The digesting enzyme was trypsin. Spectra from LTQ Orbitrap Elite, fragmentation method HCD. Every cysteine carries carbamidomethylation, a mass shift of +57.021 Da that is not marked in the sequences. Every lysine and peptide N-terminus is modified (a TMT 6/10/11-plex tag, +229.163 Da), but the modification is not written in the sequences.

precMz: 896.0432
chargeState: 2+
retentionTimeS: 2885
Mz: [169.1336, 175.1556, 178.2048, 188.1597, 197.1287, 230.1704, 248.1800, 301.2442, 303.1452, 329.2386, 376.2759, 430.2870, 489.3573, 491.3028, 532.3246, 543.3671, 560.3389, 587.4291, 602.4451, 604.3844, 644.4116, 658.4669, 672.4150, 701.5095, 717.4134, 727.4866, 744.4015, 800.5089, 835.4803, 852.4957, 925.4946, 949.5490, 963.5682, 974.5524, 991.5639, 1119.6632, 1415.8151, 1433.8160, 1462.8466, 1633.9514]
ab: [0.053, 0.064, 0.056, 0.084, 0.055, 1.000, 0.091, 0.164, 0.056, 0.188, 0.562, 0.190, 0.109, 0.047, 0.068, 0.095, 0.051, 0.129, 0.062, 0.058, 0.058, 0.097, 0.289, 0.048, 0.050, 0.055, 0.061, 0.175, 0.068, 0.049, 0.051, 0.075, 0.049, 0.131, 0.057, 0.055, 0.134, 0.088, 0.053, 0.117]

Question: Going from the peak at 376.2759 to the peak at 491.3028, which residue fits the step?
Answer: A residue mass of 115.0269, that of aspartate (D), matches the observed gap of 115.0269.

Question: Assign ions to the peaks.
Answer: {"376.2759": "y1 +K", "491.3028": "y2 +D", "604.3844": "y3 +I", "800.5089": "y5 +PV", "1119.6632": "y7 +YR", "560.3389": "y7^2", "1462.8466": "y10 +TLE", "329.2386": "b1 +V", "430.2870": "b2 +T", "543.3671": "b3 +L", "672.4150": "b4 +E", "835.4803": "b5 +Y", "991.5639": "b6 +R", "1415.8151": "b10", "974.5524": "b6-NH3", "301.2442": "a1", "169.1336": "int PV-CO", "197.1287": "int PV", "230.1704": "whole tag"}

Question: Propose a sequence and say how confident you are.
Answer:
1. VTLEYRPVIDK (confident)

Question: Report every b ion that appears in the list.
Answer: b1, b2, b3, b4, b5, b6 and b10.